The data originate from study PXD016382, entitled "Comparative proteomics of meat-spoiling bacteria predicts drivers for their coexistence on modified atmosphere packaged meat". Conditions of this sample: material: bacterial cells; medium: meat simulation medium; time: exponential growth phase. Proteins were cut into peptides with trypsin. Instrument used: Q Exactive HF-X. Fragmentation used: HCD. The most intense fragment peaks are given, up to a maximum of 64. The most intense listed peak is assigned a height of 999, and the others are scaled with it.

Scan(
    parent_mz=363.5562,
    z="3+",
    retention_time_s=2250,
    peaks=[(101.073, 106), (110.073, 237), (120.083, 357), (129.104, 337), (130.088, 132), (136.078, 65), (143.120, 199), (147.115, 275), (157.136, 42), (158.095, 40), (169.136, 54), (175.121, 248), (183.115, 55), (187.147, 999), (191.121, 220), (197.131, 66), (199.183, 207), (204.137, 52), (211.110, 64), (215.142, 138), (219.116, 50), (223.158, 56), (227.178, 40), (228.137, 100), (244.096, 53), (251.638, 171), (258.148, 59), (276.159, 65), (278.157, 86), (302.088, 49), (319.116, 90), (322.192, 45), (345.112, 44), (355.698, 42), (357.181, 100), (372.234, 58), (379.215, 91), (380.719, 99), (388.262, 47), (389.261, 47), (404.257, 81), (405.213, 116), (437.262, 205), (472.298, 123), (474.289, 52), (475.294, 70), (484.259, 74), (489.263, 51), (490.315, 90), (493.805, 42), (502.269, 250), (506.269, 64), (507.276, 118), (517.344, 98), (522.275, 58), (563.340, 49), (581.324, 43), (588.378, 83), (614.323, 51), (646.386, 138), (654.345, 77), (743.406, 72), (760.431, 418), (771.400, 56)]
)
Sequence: TLINELKEK as its M+1 isotope (confidence 90%); else KTVNEIAVSK (confidence 5%)
Different peptides fit this precursor.
PTMs: none | Calculated monoisotopic mass: 1086.6285 Da | Explained intensity: 43% | Bond coverage: 8 of 8 | Observed mass: 1087.647 Da (M+1 peak) | Order not fixed by the main ion series: none
Fragment matches under the best match: 187.147: a2, 760.431: y6, 129.104: y1-H2O, 147.115: y1, 437.262: y7++, 646.386: y5, 215.142: b2, 130.088: y1-NH3, 357.181: internal-INE, 380.719: y6++, 517.344: y4, 404.257: y3, 743.406: y6-NH3, 197.131: b2-H2O, 276.159: y2, 258.148: y2-H2O, 493.805: y8++